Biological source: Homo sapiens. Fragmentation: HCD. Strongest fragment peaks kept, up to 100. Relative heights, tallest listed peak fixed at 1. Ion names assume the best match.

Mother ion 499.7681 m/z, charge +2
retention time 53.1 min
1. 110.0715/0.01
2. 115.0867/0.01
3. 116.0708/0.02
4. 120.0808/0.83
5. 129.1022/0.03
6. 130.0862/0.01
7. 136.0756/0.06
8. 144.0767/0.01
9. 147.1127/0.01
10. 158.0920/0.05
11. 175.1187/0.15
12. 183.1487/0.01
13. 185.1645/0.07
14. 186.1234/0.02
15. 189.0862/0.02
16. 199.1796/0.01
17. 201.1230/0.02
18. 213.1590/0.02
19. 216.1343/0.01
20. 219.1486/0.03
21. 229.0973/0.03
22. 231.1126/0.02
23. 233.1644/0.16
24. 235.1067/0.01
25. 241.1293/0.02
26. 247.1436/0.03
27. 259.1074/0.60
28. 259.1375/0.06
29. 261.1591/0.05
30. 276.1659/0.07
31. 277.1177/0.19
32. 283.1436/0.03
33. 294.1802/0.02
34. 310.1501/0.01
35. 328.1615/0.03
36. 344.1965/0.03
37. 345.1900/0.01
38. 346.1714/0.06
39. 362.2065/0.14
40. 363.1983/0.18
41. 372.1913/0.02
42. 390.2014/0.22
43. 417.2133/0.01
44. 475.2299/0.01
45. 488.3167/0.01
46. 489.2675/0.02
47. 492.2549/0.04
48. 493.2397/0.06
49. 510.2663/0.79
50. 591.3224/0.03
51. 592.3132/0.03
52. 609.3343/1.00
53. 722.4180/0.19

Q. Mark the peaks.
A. y1 at 175.1187, y2 at 276.1659, y3 at 363.1983, y4 at 510.2663, y5 at 609.3343, y6 at 722.4180, b2 at 277.1177, b3 at 390.2014, b4 at 489.2675, y1-NH3 at 158.0920, y2-NH3 at 259.1375, y3-H2O at 345.1900, y3-NH3 at 346.1714, y4-H2O at 492.2549, y4-NH3 at 493.2397, y5-H2O at 591.3224, y5-NH3 at 592.3132, b2-H2O at 259.1074, b3-H2O at 372.1913, a3 at 362.2065, IV-CO internal at 185.1645, ST internal at 189.0862, IV internal at 213.1590, VF-CO internal at 219.1486, FI-CO internal at 233.1644, FS internal at 235.1067, VF internal at 247.1436, FI internal at 261.1591, imm. F at 120.0808

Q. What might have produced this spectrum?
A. [+42.0106]-SFIVFSTR
Confidence in the match: firm, 99%